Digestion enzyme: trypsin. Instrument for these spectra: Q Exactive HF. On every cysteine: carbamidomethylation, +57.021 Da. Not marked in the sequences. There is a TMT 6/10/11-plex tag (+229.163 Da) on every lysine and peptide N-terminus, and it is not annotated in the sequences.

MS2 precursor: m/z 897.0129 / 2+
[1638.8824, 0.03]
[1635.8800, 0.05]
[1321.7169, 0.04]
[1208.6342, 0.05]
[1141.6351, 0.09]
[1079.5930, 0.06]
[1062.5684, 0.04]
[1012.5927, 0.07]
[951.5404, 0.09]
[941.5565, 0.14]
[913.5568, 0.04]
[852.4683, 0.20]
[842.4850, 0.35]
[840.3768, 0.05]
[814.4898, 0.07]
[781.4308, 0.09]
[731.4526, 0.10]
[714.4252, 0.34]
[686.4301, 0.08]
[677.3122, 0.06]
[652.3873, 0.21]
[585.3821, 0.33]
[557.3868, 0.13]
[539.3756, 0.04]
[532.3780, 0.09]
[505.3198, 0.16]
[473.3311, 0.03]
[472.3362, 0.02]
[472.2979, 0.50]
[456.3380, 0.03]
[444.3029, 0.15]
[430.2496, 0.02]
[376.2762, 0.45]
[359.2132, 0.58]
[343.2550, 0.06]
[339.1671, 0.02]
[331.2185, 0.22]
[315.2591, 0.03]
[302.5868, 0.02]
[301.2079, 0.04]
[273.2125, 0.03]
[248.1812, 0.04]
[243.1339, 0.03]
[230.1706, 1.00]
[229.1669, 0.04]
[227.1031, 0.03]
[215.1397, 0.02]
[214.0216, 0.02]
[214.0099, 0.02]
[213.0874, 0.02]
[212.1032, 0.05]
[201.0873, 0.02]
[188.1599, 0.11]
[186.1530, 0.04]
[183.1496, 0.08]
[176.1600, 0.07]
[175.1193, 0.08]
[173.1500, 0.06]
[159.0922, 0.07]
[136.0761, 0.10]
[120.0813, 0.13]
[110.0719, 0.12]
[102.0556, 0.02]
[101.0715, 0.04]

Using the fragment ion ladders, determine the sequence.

The precursor at m/z 897.0129 with charge 2+ has a neutral mass of 1792.011 Da.

y ions: C-terminus first, starting mass water plus a proton (19.018):
y1 376.2762: +357.2584 = K(+229.16)
y2 505.3198: +129.0436 = E
y3 652.3873: +147.0675 = F
y4 781.4308: +129.0435 = E
y5 852.4683: +71.0375 = A
y6 951.5404: +99.0721 = V
y7 1079.5930: +128.0526 = Q
y8 1208.6342: +129.0412 = E
y9 1321.7169: +113.0827 = L/I
From the final y ion to the full peptide (MH+): 471.30 = a gap consistent with E + L/I, after taking off the terminal +229.16

The b ions, taken from the N-terminus, build up from a proton (1.007):
b1 359.2132: +358.2059 = E with the terminal +229.16
b2 472.2979: +113.0847 = L/I
b3 585.3821: +113.0842 = L/I
b4 714.4252: +129.0431 = E
b5 842.4850: +128.0598 = Q
b6 941.5565: +99.0715 = V
b7 1012.5927: +71.0362 = A
b8 1141.6351: +129.0424 = E
What is left from the last b ion to MH+ less water: 633.37 = an unresolved gap

Match: ELLEQVAEFEK, calculated mass 1792.002 Da. The steps do not tell L from I, so the letters chosen there are not shown by the ladders.

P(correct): 99%
Assignments: y1+ 376.2762; y2+ 505.3198; y3+ 652.3873; y4+ 781.4308; y5+ 852.4683; y6+ 951.5404; y7+ 1079.5930; y8+ 1208.6342; y9+ 1321.7169; b1+ 359.2132; b2+ 472.2979; b3+ 585.3821; b4+ 714.4252; b5+ 842.4850; b6+ 941.5565; b7+ 1012.5927; b8+ 1141.6351; y7-NH3+ 1062.5684; a1+ 331.2185; a2+ 444.3029; a3+ 557.3868; a4+ 686.4301; a5+ 814.4898; a6+ 913.5568; int(AE) 201.0873; int(LE-CO) 215.1397; int(LE) 243.1339; imm. Q 101.0715; imm. E 102.0556; imm. F 120.0813; intact tag 230.1706